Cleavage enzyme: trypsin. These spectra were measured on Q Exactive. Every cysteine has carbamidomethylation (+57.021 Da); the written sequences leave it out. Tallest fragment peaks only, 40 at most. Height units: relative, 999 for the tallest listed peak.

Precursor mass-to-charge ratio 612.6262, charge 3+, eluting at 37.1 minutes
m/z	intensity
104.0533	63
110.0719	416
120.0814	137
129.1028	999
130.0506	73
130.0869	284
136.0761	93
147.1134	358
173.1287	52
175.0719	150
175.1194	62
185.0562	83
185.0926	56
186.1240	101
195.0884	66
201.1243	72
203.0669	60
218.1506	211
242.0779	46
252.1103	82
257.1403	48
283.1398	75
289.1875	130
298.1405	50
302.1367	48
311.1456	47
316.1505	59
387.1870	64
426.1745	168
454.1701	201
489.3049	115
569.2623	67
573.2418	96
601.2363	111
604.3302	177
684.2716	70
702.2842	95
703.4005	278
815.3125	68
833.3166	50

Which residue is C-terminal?
K (lysine).

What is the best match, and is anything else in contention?
DSGGHFTMDGKVDSLAAK (prob. 99%)

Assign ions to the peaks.
104.0533  imm M
110.0719  imm H
120.0814  imm F
129.1028  y1-H2O
130.0869  y1-NH3
147.1134  y1
175.0719  a2
185.0562  b2-H2O
186.1240  internal-GK
195.0884  internal-GH
201.1243  y2-NH3
203.0669  b2
218.1506  y2
242.0779  b3-H2O
252.1103  internal-GGH
289.1875  y3
298.1405  internal-DSL-H2O
302.1367  internal-VDS
316.1505  internal-DSL
387.1870  internal-DSLA
426.1745  a5
454.1701  b5
489.3049  y5
573.2418  a6
601.2363  b6
604.3302  y6
684.2716  b7-H2O
702.2842  b7
703.4005  y7
815.3125  b8-H2O

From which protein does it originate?
Major surface protein (HMPREF9195_00983, A0AA87NTL4, Treponema medium), residues 101 to 118.

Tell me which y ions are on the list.
y1, y2, y3, y5, y6 and y7.

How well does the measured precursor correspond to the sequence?
That is an error of +2.6 ppm, since the calculated m/z is 612.6246.

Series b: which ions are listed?
b2, b5, b6 and b7.